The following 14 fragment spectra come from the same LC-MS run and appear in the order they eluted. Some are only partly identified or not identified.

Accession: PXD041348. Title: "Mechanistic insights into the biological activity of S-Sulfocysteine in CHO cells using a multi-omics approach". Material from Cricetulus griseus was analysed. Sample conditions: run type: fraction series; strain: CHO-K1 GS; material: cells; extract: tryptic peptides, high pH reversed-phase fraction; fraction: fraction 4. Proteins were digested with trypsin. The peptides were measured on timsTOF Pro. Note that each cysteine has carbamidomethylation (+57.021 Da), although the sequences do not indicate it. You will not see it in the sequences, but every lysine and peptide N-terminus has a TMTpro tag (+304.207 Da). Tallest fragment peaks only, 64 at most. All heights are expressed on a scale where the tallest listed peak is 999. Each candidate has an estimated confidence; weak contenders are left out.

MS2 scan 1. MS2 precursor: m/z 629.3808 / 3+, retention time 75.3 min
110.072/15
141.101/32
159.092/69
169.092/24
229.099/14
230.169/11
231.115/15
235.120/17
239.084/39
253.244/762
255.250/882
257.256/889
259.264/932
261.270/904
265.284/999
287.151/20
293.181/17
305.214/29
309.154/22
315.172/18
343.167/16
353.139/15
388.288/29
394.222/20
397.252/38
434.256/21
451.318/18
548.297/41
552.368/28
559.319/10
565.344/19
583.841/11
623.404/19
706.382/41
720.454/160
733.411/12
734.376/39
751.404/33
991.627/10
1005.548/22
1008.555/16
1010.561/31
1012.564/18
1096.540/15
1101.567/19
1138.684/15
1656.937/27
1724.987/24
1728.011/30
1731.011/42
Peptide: ENWKPATK
Probability correct: 90%
Competing matches: n/a
Bond coverage: 7 of 7; Order not shown by the fragments: none
Annotation:
110.072/15 = ?
141.101/32 = ?
159.092/69 = W immonium
169.092/24 = ?
229.099/14 = ?
230.169/11 = ?
231.115/15 = ?
235.120/17 = ?
239.084/39 = ?
253.244/762 = ?
255.250/882 = ?
257.256/889 = ?
259.264/932 = ?
261.270/904 = ?
265.284/999 = ?
287.151/20 = ?
293.181/17 = ?
305.214/29 = tag ion
309.154/22 = ?
315.172/18 = ?
343.167/16 = ?
353.139/15 = ?
388.288/29 = ?
394.222/20 = ?
397.252/38 = ?
434.256/21 = b1
451.318/18 = y1
548.297/41 = b2
552.368/28 = y2
559.319/10 = ?
565.344/19 = ?
583.841/11 = b4++
623.404/19 = y3
706.382/41 = a3
720.454/160 = y4
733.411/12 = ?
734.376/39 = b3
751.404/33 = ?
991.627/10 = ?
1005.548/22 = ?
1008.555/16 = ?
1010.561/31 = ?
1012.564/18 = ?
1096.540/15 = ?
1101.567/19 = ?
1138.684/15 = ?
1656.937/27 = ?
1724.987/24 = ?
1728.011/30 = ?
1731.011/42 = ?

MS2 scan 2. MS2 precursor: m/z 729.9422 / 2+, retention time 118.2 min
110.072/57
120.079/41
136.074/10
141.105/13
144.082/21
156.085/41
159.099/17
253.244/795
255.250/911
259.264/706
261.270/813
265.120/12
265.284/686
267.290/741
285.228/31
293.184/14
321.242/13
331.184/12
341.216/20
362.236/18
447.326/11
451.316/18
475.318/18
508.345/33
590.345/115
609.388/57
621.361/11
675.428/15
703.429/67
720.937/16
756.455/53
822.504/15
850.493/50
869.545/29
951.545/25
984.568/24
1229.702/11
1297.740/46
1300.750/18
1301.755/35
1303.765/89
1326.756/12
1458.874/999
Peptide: GIDIFTGK
Probability correct: 90%
Competing matches: n/a
Bond coverage: 7 of 7; Order not shown by the fragments: none
Annotation:
110.072/57 = ?
120.079/41 = F immonium
136.074/10 = ?
141.105/13 = ?
144.082/21 = ?
156.085/41 = ?
159.099/17 = ?
253.244/795 = ?
255.250/911 = ?
259.264/706 = ?
261.270/813 = ?
265.120/12 = ?
265.284/686 = ?
267.290/741 = ?
285.228/31 = ?
293.184/14 = ?
321.242/13 = ?
331.184/12 = ?
341.216/20 = ?
362.236/18 = b1
447.326/11 = a2
451.316/18 = y1
475.318/18 = b2
508.345/33 = y2
590.345/115 = b3
609.388/57 = y3
621.361/11 = ?
675.428/15 = ?
703.429/67 = b4
720.937/16 = p-H2O++
756.455/53 = y4
822.504/15 = a5
850.493/50 = b5
869.545/29 = y5
951.545/25 = b6
984.568/24 = y6
1229.702/11 = ?
1297.740/46 = ?
1300.750/18 = ?
1301.755/35 = ?
1303.765/89 = ?
1326.756/12 = ?
1458.874/999 = p

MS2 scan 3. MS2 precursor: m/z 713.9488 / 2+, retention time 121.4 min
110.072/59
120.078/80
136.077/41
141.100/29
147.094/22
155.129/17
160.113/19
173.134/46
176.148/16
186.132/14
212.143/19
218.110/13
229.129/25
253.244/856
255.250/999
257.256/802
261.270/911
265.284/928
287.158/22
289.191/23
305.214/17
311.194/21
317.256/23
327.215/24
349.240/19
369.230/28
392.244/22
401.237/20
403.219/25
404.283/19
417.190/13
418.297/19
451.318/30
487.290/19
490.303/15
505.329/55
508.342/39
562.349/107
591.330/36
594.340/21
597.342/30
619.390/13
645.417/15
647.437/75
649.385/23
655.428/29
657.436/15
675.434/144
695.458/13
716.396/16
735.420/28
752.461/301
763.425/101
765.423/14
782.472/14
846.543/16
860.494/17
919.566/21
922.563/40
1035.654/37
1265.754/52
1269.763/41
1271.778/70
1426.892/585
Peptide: SLGLPFGK
Probability correct: 60%
Competing matches: something unlisted (40%)
Annotation:
110.072/59 = ?
120.078/80 = F immonium
136.077/41 = ?
141.100/29 = ?
147.094/22 = ?
155.129/17 = ?
160.113/19 = ?
173.134/46 = ?
176.148/16 = ?
186.132/14 = ?
212.143/19 = ?
218.110/13 = ?
229.129/25 = ?
253.244/856 = ?
255.250/999 = ?
257.256/802 = ?
261.270/911 = ?
265.284/928 = ?
287.158/22 = ?
289.191/23 = ?
305.214/17 = tag ion
311.194/21 = ?
317.256/23 = ?
327.215/24 = ?
349.240/19 = ?
369.230/28 = ?
392.244/22 = b1
401.237/20 = ?
403.219/25 = ?
404.283/19 = ?
417.190/13 = ?
418.297/19 = ?
451.318/30 = y1
487.290/19 = ?
490.303/15 = ?
505.329/55 = b2
508.342/39 = y2
562.349/107 = b3
591.330/36 = ?
594.340/21 = ?
597.342/30 = ?
619.390/13 = ?
645.417/15 = ?
647.437/75 = a4
649.385/23 = ?
655.428/29 = ?
657.436/15 = ?
675.434/144 = b4
695.458/13 = ?
716.396/16 = ?
735.420/28 = ?
752.461/301 = y4
763.425/101 = ?
765.423/14 = ?
782.472/14 = ?
846.543/16 = ?
860.494/17 = ?
919.566/21 = b6
922.563/40 = y6
1035.654/37 = y7
1265.754/52 = ?
1269.763/41 = ?
1271.778/70 = ?
1426.892/585 = p

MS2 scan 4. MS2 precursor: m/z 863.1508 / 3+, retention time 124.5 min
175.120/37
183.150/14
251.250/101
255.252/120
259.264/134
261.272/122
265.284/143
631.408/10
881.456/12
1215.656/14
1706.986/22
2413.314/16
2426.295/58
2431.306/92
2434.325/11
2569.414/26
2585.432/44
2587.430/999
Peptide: NLVQCIQNKPLYFADR
Probability correct: 60%
Competing matches: something unlisted (40%)
Annotation:
175.120/37 = y1
183.150/14 = ?
251.250/101 = ?
255.252/120 = ?
259.264/134 = ?
261.272/122 = ?
265.284/143 = ?
631.408/10 = b3
881.456/12 = y7
1215.656/14 = ?
1706.986/22 = b9
2413.314/16 = b15
2426.295/58 = ?
2431.306/92 = ?
2434.325/11 = ?
2569.414/26 = ?
2585.432/44 = ?
2587.430/999 = p

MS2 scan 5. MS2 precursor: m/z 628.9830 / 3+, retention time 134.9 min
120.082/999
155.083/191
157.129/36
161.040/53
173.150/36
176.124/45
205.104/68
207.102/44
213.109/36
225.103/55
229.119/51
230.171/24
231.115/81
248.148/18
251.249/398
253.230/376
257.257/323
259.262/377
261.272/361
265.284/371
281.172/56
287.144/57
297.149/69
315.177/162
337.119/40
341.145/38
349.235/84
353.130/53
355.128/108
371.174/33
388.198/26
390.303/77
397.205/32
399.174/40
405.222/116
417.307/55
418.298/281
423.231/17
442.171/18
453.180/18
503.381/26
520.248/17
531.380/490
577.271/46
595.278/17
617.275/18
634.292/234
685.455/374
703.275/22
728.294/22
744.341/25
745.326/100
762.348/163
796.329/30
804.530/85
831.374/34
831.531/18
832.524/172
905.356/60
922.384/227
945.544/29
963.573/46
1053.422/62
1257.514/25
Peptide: IIPGFMCQGGDFT[Dehydrated]R
Probability correct: 85%
Competing matches: something unlisted (15%)
Bond coverage: 11 of 13; Order not shown by the fragments: F12-R14
Annotation:
120.082/999 = F immonium
155.083/191 = int PG
157.129/36 = ?
161.040/53 = ?
173.150/36 = ?
176.124/45 = ?
205.104/68 = ?
207.102/44 = ?
213.109/36 = ?
225.103/55 = ?
229.119/51 = ?
230.171/24 = ?
231.115/81 = ?
248.148/18 = ?
251.249/398 = ?
253.230/376 = ?
257.257/323 = ?
259.262/377 = ?
261.272/361 = ?
265.284/371 = ?
281.172/56 = ?
287.144/57 = ?
297.149/69 = ?
315.177/162 = ?
337.119/40 = ?
341.145/38 = ?
349.235/84 = ?
353.130/53 = ?
355.128/108 = ?
371.174/33 = ?
388.198/26 = y3-NH3
390.303/77 = a1
397.205/32 = ?
399.174/40 = ?
405.222/116 = y3
417.307/55 = ?
418.298/281 = b1
423.231/17 = ?
442.171/18 = ?
453.180/18 = y8-NH3++
503.381/26 = a2
520.248/17 = y4
531.380/490 = b2
577.271/46 = y5
595.278/17 = ?
617.275/18 = y6-NH3
634.292/234 = y6
685.455/374 = b4
703.275/22 = ?
728.294/22 = ?
744.341/25 = y7-H2O
745.326/100 = y7-NH3
762.348/163 = y7
796.329/30 = ?
804.530/85 = a5
831.374/34 = ?
831.531/18 = ?
832.524/172 = b5
905.356/60 = y8-NH3
922.384/227 = y8
945.544/29 = b6-H2O
963.573/46 = b6
1053.422/62 = y9
1257.514/25 = y11

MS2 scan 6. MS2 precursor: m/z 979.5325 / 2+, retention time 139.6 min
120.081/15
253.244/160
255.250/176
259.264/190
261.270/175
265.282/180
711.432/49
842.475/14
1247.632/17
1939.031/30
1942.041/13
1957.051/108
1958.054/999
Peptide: TSIFFESMPYK
Probability correct: 60%
Competing matches: something unlisted (40%)
Annotation:
120.081/15 = F immonium
253.244/160 = ?
255.250/176 = ?
259.264/190 = ?
261.270/175 = ?
265.282/180 = ?
711.432/49 = y3
842.475/14 = y4
1247.632/17 = b8
1939.031/30 = ?
1942.041/13 = ?
1957.051/108 = ?
1958.054/999 = p

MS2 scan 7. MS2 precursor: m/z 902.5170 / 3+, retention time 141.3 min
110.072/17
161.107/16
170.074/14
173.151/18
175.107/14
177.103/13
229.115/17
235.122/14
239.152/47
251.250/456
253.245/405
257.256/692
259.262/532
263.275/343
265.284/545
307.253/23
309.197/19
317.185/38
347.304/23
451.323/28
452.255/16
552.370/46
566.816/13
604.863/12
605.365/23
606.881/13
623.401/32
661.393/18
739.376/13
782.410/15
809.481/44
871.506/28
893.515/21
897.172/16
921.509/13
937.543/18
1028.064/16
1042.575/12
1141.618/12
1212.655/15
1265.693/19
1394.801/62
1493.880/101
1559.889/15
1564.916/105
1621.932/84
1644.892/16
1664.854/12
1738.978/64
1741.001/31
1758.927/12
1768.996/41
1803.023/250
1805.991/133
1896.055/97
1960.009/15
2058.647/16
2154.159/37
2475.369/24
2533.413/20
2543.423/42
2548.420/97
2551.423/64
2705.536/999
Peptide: NEIKDSVVAGFQWATK
Probability correct: 90%
Competing matches: n/a
Bond coverage: 11 of 15; Order not shown by the fragments: N1-I3, K4-D5, S6-V7
Annotation:
110.072/17 = ?
161.107/16 = ?
170.074/14 = ?
173.151/18 = ?
175.107/14 = ?
177.103/13 = ?
229.115/17 = ?
235.122/14 = ?
239.152/47 = ?
251.250/456 = ?
253.245/405 = ?
257.256/692 = ?
259.262/532 = ?
263.275/343 = ?
265.284/545 = ?
307.253/23 = ?
309.197/19 = ?
317.185/38 = ?
347.304/23 = ?
451.323/28 = y1
452.255/16 = ?
552.370/46 = y2
566.816/13 = ?
604.863/12 = b5++
605.365/23 = ?
606.881/13 = ?
623.401/32 = y3
661.393/18 = b3
739.376/13 = ?
782.410/15 = ?
809.481/44 = y4
871.506/28 = ?
893.515/21 = ?
897.172/16 = ?
921.509/13 = ?
937.543/18 = y5
1028.064/16 = ?
1042.575/12 = ?
1141.618/12 = y7
1212.655/15 = y8
1265.693/19 = ?
1394.801/62 = b7
1493.880/101 = b8
1559.889/15 = ?
1564.916/105 = b9
1621.932/84 = b10
1644.892/16 = ?
1664.854/12 = ?
1738.978/64 = ?
1741.001/31 = a11
1758.927/12 = ?
1768.996/41 = b11
1803.023/250 = ?
1805.991/133 = ?
1896.055/97 = ?
1960.009/15 = ?
2058.647/16 = ?
2154.159/37 = b14
2475.369/24 = ?
2533.413/20 = ?
2543.423/42 = ?
2548.420/97 = ?
2551.423/64 = ?
2705.536/999 = p

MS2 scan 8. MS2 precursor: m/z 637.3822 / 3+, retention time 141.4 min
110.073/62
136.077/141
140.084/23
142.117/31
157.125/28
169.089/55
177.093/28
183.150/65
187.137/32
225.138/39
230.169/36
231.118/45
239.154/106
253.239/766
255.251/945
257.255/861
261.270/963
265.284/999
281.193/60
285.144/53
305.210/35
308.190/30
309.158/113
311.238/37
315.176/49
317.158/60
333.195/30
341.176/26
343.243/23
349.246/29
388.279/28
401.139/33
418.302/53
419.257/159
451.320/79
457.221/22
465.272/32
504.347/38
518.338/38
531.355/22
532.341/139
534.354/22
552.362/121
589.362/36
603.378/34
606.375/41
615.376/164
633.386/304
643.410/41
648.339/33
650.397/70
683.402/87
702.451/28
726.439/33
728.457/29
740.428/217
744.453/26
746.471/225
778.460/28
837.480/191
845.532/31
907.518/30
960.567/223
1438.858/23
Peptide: NLTLVDLPGMTK
Probability correct: 99%
Competing matches: n/a
Bond coverage: 11 of 11; Order not shown by the fragments: none
Annotation:
110.073/62 = ?
136.077/141 = ?
140.084/23 = ?
142.117/31 = ?
157.125/28 = ?
169.089/55 = ?
177.093/28 = ?
183.150/65 = ?
187.137/32 = ?
225.138/39 = ?
230.169/36 = ?
231.118/45 = ?
239.154/106 = ?
253.239/766 = ?
255.251/945 = ?
257.255/861 = ?
261.270/963 = ?
265.284/999 = ?
281.193/60 = ?
285.144/53 = ?
305.210/35 = ?
308.190/30 = ?
309.158/113 = ?
311.238/37 = ?
315.176/49 = ?
317.158/60 = ?
333.195/30 = ?
341.176/26 = ?
343.243/23 = ?
349.246/29 = ?
388.279/28 = ?
401.139/33 = ?
418.302/53 = ?
419.257/159 = b1
451.320/79 = y1
457.221/22 = ?
465.272/32 = ?
504.347/38 = a2
518.338/38 = ?
531.355/22 = ?
532.341/139 = b2
534.354/22 = y2-H2O
552.362/121 = y2
589.362/36 = ?
603.378/34 = ?
606.375/41 = ?
615.376/164 = b3-H2O
633.386/304 = b3
643.410/41 = ?
648.339/33 = ?
650.397/70 = ?
683.402/87 = y3
702.451/28 = ?
726.439/33 = ?
728.457/29 = b4-H2O
740.428/217 = y4
744.453/26 = ?
746.471/225 = b4
778.460/28 = ?
837.480/191 = y5
845.532/31 = b5
907.518/30 = ?
960.567/223 = b6
1438.858/23 = ?

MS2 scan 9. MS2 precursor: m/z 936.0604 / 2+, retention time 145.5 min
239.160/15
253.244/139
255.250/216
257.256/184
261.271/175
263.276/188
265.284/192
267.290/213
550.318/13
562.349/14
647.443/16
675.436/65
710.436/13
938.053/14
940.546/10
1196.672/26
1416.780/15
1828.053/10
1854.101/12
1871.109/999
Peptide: SLGIPFLETSAK
Probability correct: 90%
Competing matches: n/a
Bond coverage: 4 of 11; Order not shown by the fragments: S1-G3, F6-E8, T9-K12
Annotation:
239.160/15 = ?
253.244/139 = ?
255.250/216 = ?
257.256/184 = ?
261.271/175 = ?
263.276/188 = ?
265.284/192 = ?
267.290/213 = ?
550.318/13 = y7++
562.349/14 = b3
647.443/16 = a4
675.436/65 = b4
710.436/13 = y4
938.053/14 = ?
940.546/10 = ?
1196.672/26 = y8
1416.780/15 = ?
1828.053/10 = ?
1854.101/12 = ?
1871.109/999 = p

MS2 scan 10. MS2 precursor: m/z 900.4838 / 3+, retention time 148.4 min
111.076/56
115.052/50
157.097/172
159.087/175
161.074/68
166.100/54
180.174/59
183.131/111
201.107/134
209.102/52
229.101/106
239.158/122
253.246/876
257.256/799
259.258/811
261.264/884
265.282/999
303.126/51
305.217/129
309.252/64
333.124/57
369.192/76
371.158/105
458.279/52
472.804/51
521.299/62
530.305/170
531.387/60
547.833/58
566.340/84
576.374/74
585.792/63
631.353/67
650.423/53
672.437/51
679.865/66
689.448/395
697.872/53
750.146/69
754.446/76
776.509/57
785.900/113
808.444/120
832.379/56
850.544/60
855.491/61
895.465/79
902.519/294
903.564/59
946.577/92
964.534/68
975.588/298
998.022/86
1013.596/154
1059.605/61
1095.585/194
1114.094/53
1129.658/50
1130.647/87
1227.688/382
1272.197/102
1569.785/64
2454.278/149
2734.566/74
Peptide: IISAPSADAPMFVMGVNQDK
Probability correct: 90%
Competing matches: n/a
Bond coverage: 9 of 19; Order not shown by the fragments: I1-I2, S3-A4, P5-D8, M11-V13, G15-V16, N17-Q18, D19-K20
Annotation:
111.076/56 = ?
115.052/50 = ?
157.097/172 = ?
159.087/175 = ?
161.074/68 = ?
166.100/54 = ?
180.174/59 = ?
183.131/111 = ?
201.107/134 = ?
209.102/52 = ?
229.101/106 = ?
239.158/122 = ?
253.246/876 = ?
257.256/799 = ?
259.258/811 = ?
261.264/884 = ?
265.282/999 = ?
303.126/51 = ?
305.217/129 = ?
309.252/64 = ?
333.124/57 = ?
369.192/76 = ?
371.158/105 = ?
458.279/52 = ?
472.804/51 = ?
521.299/62 = ?
530.305/170 = ?
531.387/60 = b2
547.833/58 = ?
566.340/84 = y2
576.374/74 = ?
585.792/63 = ?
631.353/67 = ?
650.423/53 = ?
672.437/51 = ?
679.865/66 = ?
689.448/395 = b4
697.872/53 = ?
750.146/69 = ?
754.446/76 = ?
776.509/57 = ?
785.900/113 = ?
808.444/120 = y4
832.379/56 = ?
850.544/60 = ?
855.491/61 = ?
895.465/79 = ?
902.519/294 = ?
903.564/59 = ?
946.577/92 = ?
964.534/68 = y6
975.588/298 = ?
998.022/86 = ?
1013.596/154 = ?
1059.605/61 = b8
1095.585/194 = y7
1114.094/53 = ?
1129.658/50 = ?
1130.647/87 = b9
1227.688/382 = b10
1272.197/102 = ?
1569.785/64 = y11
2454.278/149 = ?
2734.566/74 = ?

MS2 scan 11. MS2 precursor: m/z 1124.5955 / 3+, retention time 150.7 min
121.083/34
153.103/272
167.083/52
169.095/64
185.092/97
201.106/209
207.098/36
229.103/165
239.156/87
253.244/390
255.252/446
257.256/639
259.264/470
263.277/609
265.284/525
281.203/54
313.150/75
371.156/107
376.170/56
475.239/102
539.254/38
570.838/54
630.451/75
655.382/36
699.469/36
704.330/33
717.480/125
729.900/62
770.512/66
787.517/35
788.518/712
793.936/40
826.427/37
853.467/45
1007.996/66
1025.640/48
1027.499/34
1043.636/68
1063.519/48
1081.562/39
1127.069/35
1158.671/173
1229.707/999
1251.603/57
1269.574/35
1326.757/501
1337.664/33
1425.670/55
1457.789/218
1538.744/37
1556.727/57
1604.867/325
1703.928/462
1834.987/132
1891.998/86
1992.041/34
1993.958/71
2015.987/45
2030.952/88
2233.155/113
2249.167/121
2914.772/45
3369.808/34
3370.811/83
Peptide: VILSAPSADAPMFVM[Oxidation]GVNHDKYANSL
Probability correct: 85%
Competing matches: VILSAPSADAPMFVMGVNH[Oxidation]DKYANSL (5%)
Bond coverage: 10 of 25; Taxon: Cricetulus griseus; Order not shown by the fragments: V1-L3, P6-A8, M15-L26
Annotation (top candidate):
121.083/34 = ?
153.103/272 = ?
167.083/52 = ?
169.095/64 = ?
185.092/97 = ?
201.106/209 = ?
207.098/36 = ?
229.103/165 = ?
239.156/87 = ?
253.244/390 = ?
255.252/446 = ?
257.256/639 = ?
259.264/470 = ?
263.277/609 = ?
265.284/525 = ?
281.203/54 = ?
313.150/75 = ?
371.156/107 = int PSAD
376.170/56 = int PMF
475.239/102 = int PMFV
539.254/38 = ?
570.838/54 = ?
630.451/75 = b3
655.382/36 = ?
699.469/36 = b4-H2O
704.330/33 = ?
717.480/125 = b4
729.900/62 = ?
770.512/66 = b5-H2O
787.517/35 = ?
788.518/712 = b5
793.936/40 = ?
826.427/37 = ?
853.467/45 = ?
1007.996/66 = ?
1025.640/48 = b8-H2O
1027.499/34 = ?
1043.636/68 = b8
1063.519/48 = y16-NH3++
1081.562/39 = ?
1127.069/35 = ?
1158.671/173 = b9
1229.707/999 = b10
1251.603/57 = ?
1269.574/35 = ?
1326.757/501 = b11
1337.664/33 = ?
1425.670/55 = ?
1457.789/218 = b12
1538.744/37 = ?
1556.727/57 = ?
1604.867/325 = b13
1703.928/462 = b14
1834.987/132 = ?
1891.998/86 = ?
1992.041/34 = ?
1993.958/71 = ?
2015.987/45 = ?
2030.952/88 = ?
2233.155/113 = ?
2249.167/121 = ?
2914.772/45 = ?
3369.808/34 = ?
3370.811/83 = ?

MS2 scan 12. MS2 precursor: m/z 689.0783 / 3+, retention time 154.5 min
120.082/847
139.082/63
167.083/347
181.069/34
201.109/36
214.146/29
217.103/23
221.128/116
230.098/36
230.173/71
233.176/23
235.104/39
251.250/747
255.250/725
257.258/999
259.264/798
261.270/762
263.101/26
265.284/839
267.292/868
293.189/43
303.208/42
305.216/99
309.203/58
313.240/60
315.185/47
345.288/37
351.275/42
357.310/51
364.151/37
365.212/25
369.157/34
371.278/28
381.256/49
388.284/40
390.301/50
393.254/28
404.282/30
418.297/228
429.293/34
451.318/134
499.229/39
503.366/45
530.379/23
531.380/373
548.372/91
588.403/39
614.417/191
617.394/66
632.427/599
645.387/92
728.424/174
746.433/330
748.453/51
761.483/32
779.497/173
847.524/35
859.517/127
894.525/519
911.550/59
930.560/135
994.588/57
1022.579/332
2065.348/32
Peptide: ILTFDQLALES[Dehydrated]PK
Probability correct: 85%
Competing matches: something unlisted (15%)
Bond coverage: 12 of 12; Order not shown by the fragments: none
Annotation:
120.082/847 = F immonium
139.082/63 = ?
167.083/347 = ?
181.069/34 = ?
201.109/36 = ?
214.146/29 = ?
217.103/23 = ?
221.128/116 = ?
230.098/36 = ?
230.173/71 = ?
233.176/23 = ?
235.104/39 = ?
251.250/747 = ?
255.250/725 = ?
257.258/999 = ?
259.264/798 = ?
261.270/762 = ?
263.101/26 = ?
265.284/839 = ?
267.292/868 = ?
293.189/43 = ?
303.208/42 = ?
305.216/99 = tag ion
309.203/58 = y3++
313.240/60 = ?
315.185/47 = ?
345.288/37 = ?
351.275/42 = ?
357.310/51 = ?
364.151/37 = int TFD
365.212/25 = y4-NH3++
369.157/34 = ?
371.278/28 = ?
381.256/49 = ?
388.284/40 = ?
390.301/50 = a1
393.254/28 = ?
404.282/30 = ?
418.297/228 = b1
429.293/34 = ?
451.318/134 = y1
499.229/39 = ?
503.366/45 = ?
530.379/23 = ?
531.380/373 = b2
548.372/91 = y2
588.403/39 = ?
614.417/191 = b3-H2O
617.394/66 = y3
632.427/599 = b3
645.387/92 = ?
728.424/174 = y4-H2O
746.433/330 = y4
748.453/51 = ?
761.483/32 = b4-H2O
779.497/173 = b4
847.524/35 = ?
859.517/127 = y5
894.525/519 = b5
911.550/59 = ?
930.560/135 = y6
994.588/57 = a6
1022.579/332 = b6
2065.348/32 = ?

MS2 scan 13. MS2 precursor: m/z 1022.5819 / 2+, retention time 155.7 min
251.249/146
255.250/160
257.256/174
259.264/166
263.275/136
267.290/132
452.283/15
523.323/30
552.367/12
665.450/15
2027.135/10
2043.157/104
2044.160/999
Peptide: FAPEEISAMVLTK
Probability correct: 90%
Competing matches: n/a
Bond coverage: 4 of 12; Order not shown by the fragments: P3-V10, T12-K13
Annotation:
251.249/146 = ?
255.250/160 = ?
257.256/174 = ?
259.264/166 = ?
263.275/136 = ?
267.290/132 = ?
452.283/15 = b1
523.323/30 = b2
552.367/12 = y2
665.450/15 = y3
2027.135/10 = ?
2043.157/104 = ?
2044.160/999 = p

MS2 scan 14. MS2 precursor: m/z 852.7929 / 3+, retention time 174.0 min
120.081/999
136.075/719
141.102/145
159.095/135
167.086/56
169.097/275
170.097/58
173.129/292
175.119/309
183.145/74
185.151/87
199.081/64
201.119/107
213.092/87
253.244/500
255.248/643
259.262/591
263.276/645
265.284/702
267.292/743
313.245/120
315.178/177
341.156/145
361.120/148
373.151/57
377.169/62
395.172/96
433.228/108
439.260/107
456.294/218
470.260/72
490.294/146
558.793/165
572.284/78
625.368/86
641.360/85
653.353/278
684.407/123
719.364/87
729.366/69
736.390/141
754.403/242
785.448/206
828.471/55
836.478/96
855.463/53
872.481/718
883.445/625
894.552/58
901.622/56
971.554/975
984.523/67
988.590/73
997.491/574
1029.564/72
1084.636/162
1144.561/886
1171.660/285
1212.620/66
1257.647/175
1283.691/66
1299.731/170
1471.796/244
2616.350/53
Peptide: ANYTENFIQSIVSTVEPALR
Probability correct: 99%
Competing matches: n/a
Bond coverage: 15 of 19; Taxon: Cricetulus griseus; Order not shown by the fragments: A1-N2, V15-E16, P17-L19
Annotation:
120.081/999 = F immonium
136.075/719 = Y immonium
141.102/145 = int PA-CO
159.095/135 = ?
167.086/56 = ?
169.097/275 = int PA
170.097/58 = ?
173.129/292 = ?
175.119/309 = y1
183.145/74 = ?
185.151/87 = ?
199.081/64 = ?
201.119/107 = ?
213.092/87 = ?
253.244/500 = ?
255.248/643 = ?
259.262/591 = ?
263.276/645 = ?
265.284/702 = ?
267.292/743 = ?
313.245/120 = ?
315.178/177 = ?
341.156/145 = ?
361.120/148 = ?
373.151/57 = ?
377.169/62 = ?
395.172/96 = ?
433.228/108 = ?
439.260/107 = y4-NH3
456.294/218 = y4
470.260/72 = ?
490.294/146 = b2
558.793/165 = ?
572.284/78 = ?
625.368/86 = a3
641.360/85 = y12-H2O++
653.353/278 = b3
684.407/123 = y6
719.364/87 = ?
729.366/69 = ?
736.390/141 = b4-H2O
754.403/242 = b4
785.448/206 = y7
828.471/55 = y15-H2O++
836.478/96 = ?
855.463/53 = y8-NH3
872.481/718 = y8
883.445/625 = b5
894.552/58 = ?
901.622/56 = ?
971.554/975 = y9
984.523/67 = ?
988.590/73 = ?
997.491/574 = b6
1029.564/72 = ?
1084.636/162 = y10
1144.561/886 = b7
1171.660/285 = y11
1212.620/66 = ?
1257.647/175 = b8
1283.691/66 = ?
1299.731/170 = y12
1471.796/244 = ?
2616.350/53 = ?